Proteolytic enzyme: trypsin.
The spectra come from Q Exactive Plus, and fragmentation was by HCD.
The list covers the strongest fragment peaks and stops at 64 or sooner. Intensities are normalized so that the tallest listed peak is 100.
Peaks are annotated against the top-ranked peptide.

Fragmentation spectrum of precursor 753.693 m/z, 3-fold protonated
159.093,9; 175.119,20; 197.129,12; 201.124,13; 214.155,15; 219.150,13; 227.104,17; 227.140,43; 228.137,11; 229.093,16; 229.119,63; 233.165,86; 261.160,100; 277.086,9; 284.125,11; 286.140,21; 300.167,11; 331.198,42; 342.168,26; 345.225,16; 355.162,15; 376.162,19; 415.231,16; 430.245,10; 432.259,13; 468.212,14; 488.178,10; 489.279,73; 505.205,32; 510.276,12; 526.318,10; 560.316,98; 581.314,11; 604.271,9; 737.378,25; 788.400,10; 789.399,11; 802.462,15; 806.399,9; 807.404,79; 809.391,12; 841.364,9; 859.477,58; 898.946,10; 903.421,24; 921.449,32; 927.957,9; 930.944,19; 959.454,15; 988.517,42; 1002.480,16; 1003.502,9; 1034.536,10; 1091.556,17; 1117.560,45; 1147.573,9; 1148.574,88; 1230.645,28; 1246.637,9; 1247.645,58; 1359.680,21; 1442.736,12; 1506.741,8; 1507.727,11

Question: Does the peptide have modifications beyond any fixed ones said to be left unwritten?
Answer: Yes. Modification entry: acetylation on the N-terminus, oxidation on M8 and a diglycine remnant of ubiquitin on K14.

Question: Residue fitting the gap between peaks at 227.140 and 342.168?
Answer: Delta = 115.028; match: aspartate (D) (residue mass 115.027).

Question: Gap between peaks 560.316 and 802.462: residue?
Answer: Spacing 242.146 -> lysine (K) with a diglycine remnant of ubiquitin, residue mass 242.138.

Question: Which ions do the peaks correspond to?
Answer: 175.12 (y(1) +R), 345.23 (y(3) +GL), 432.26 (y(4) +S), 489.28 (y(5) +G), 560.32 (y(6) +A), 802.46 (y(7) +K[GG]), 859.48 (y(8) +G), 430.25 (y(8)(2+)), 988.52 (y(9) +E), 1117.56 (y(10) +E), 1230.65 (y(11) +L), 1359.68 (y(12) +E), 1506.74 (y(13) +M[Oxidation]), 930.94 (y(16)(2+) +PEQ), 959.45 (y(17)(2+) +G), 227.14 (b(2) +[Acetyl]-AL), 342.17 (b(3) +D), 415.23 (y(4)-NH3), 1442.74 (y(13)-CH4SO), 809.39 (y(14)-NH3(2+)), 898.95 (y(16)-CH4SO(2+)), 841.36 (b(14)-H2O(2+)), 284.13 (internal GPE), 286.14 (internal LDG), 355.16 (internal PEQ)

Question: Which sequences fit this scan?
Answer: [Acetyl]-ALDGPEQM[Oxidation]ELEEGK[GG]AGSGLR
Match confidence: 99%